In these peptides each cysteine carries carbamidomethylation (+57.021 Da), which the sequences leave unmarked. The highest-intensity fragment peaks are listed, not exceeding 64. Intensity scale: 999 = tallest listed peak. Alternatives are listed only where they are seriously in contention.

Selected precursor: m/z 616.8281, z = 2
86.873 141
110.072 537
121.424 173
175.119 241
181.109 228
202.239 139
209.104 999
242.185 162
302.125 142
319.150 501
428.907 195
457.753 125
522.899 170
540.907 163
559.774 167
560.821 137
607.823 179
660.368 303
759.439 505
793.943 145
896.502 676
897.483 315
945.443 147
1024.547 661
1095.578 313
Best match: HAQHVTEAALR
Confidence in the match: 99%
Elemental formula: C52H85N19O16
Theoretical neutral mass: 1231.6422 Da
Protein's organism: Bacillus atrophaeus
Measured neutral mass: 1231.642 Da
Order not fixed by the main ion series: T6-A9
Labelled peaks:
- y1, 175.119
- y6, 660.368
- y7, 759.439
- y8, 896.502
- y9, 1024.547
- y10, 1095.578
- b2, 209.104
- b9, 945.443
- b3-H2O, 319.150
- a2, 181.109
- prec-H2O^2, 607.823
- imm(H), 110.072

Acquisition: Species: Bacillus atrophaeus ATCC 9372. Conditions of this sample: strain: ATCC 9372; material: spores; extract: SDS-PAGE single band, trypsin digest. Proteins were cut into peptides with trypsin. These spectra were measured on Q Exactive HF.